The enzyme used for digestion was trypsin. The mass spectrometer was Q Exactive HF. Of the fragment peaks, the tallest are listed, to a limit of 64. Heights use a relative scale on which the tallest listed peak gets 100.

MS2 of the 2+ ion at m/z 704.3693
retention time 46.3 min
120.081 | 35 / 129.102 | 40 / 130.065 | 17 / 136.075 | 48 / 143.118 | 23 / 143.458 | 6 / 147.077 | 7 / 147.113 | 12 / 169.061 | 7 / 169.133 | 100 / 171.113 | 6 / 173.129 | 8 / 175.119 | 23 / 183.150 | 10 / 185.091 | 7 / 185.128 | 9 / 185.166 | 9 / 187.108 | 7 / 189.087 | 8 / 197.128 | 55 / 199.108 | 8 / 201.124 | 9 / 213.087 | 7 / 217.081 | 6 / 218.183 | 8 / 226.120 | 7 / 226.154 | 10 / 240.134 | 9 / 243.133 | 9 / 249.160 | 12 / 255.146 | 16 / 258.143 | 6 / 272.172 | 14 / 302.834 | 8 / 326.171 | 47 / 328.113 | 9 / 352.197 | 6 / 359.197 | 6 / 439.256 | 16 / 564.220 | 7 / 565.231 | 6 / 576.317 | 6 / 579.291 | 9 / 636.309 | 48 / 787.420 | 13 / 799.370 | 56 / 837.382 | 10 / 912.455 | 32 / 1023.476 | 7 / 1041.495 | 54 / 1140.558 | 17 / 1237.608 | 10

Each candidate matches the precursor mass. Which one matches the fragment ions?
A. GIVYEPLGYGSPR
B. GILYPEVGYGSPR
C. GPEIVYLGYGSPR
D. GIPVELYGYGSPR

GIPVELYGYGSPR, labeled D.

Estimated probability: 99%
Ions assigned: 799.370 (y7) | 1041.495 (y9) | 636.309 (y6) | 136.075 (imm(Y)) | 326.171 (internal PVE) | 912.455 (y8) | 175.119 (y1) | 143.118 (a2) | 1140.558 (y10) | 255.146 (y2-17) | 439.256 (internal IPVE) | 272.172 (y2) | 1237.608 (y11) | 579.291 (y5) | 1023.476 (y9-18) | 171.113 (b2) | 359.197 (y3)